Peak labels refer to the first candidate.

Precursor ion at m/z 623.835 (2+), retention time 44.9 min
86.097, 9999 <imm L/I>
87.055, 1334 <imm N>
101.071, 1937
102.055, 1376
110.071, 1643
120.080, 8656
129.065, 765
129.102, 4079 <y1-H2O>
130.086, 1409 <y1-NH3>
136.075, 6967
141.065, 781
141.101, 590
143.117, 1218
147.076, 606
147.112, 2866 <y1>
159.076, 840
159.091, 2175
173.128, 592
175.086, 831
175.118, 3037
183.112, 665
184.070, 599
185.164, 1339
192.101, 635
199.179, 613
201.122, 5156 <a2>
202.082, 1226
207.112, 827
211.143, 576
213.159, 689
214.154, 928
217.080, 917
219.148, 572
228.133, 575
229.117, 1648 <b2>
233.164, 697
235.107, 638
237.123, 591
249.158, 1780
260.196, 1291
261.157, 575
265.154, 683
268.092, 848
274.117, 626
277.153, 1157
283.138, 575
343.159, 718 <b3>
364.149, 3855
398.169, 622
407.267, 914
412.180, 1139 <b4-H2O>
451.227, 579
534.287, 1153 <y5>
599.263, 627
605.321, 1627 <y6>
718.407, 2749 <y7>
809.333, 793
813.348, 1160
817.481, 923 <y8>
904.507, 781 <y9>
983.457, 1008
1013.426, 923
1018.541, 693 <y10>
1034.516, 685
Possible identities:
1. DLNSVLASNSVK (prob. 99%)
Modified residues: none
Elemental formula: C52H91N15O20
Bonds covered: 7 of 11
From protein: Uncharacterized protein (PTTT1_LOCUS54434, A0A8J9U0G6)
Residues: 73-84
Observed mass: 1245.655 Da

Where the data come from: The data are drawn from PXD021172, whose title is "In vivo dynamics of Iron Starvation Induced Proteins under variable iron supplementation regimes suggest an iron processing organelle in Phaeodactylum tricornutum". The biological material was derived from Phaeodactylum tricornutum. Sample conditions: material: cells. The protease used was trypsin. The data come from Q Exactive Plus.